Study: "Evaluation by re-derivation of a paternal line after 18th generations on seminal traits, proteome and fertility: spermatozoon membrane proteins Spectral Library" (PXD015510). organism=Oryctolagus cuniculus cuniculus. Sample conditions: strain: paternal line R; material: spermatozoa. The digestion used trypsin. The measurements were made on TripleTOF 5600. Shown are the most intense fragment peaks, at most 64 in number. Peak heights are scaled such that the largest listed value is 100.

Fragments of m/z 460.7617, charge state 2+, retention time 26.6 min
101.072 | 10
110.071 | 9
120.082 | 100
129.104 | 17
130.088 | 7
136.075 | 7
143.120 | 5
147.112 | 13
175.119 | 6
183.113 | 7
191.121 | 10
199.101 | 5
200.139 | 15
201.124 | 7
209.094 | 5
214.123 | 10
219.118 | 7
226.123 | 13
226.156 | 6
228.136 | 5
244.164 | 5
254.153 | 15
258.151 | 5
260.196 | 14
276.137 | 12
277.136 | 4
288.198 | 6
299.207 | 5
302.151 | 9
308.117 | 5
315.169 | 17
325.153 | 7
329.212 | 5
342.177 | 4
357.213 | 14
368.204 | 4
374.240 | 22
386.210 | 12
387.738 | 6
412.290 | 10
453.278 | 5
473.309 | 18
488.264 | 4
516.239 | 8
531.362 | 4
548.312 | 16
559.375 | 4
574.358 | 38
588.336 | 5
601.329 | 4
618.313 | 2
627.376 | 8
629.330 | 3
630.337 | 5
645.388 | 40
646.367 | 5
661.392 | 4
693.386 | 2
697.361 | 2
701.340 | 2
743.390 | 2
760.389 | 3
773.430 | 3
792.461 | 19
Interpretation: GAFATVNLK (very strong)
PTMs: none; Formula: C42H69N11O12; Calculated mass: 919.5127 Da; Precursor mass error: -4.2 ppm; Explained intensity: 56%; Cleavages seen: 7 of 8; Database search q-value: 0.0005; From protein: Beta-galactosidase (LOC100345977, G1T115); Order taken from the database: G1-A2
What each peak is: 101.072 a(2), 120.082 Imm-F, 129.104 y(1)-H2O, 130.088 y(1)-NH3, 147.112 y(1), 183.113 int(TV-H2O), 200.139 int(NL-CO), 201.124 int(TV), 228.136 int(NL), 260.196 y(2), 276.137 b(3), 357.213 y(3)-NH3, 374.240 y(3), 473.309 y(4), 574.358 y(5), 627.376 y(6)-H2O, 645.388 y(6), 792.461 y(7)